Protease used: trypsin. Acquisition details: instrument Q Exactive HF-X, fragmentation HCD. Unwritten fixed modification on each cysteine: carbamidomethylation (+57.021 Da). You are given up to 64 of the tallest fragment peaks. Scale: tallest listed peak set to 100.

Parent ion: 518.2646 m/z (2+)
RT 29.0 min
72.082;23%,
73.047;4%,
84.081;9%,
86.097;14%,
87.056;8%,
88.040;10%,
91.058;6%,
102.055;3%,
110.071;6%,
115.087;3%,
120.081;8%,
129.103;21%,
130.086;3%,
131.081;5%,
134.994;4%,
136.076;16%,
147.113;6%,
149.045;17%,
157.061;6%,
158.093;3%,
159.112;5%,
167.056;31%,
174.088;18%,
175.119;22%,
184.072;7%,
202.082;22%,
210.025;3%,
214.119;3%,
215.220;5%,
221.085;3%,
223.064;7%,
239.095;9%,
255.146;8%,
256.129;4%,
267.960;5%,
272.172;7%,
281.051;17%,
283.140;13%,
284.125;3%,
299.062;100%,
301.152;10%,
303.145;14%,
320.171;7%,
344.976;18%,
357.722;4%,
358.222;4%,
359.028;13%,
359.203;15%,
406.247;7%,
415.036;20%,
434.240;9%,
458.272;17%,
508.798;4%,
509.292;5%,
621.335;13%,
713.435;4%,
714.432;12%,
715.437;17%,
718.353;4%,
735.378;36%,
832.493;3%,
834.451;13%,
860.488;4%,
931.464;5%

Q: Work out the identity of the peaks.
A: y6 at 735.378 | immonium V at 72.082 | b2 at 202.082 | y1 at 175.119 | a2 at 174.088 | y4 at 458.272 | immonium Y at 136.076 | y3 at 359.203 | b3-H2O at 283.140 | y7 at 834.451 | y5 at 621.335 | b3 at 301.152 | y2-NH3 at 255.146 | a1 at 87.056 | b2-H2O at 184.072 | y2 at 272.172 | y6-NH3 at 718.353 | y1-NH3 at 158.093 | b3-NH3 at 284.125

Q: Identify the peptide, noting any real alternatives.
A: NSVNYVSPR
Assignment confidence: confident, 99%
Other contenders: none in contention

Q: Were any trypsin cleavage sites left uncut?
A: Zero.

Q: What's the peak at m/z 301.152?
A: It is b3 at m/z 301.152: the first 3 residues (NSV), charge 1+.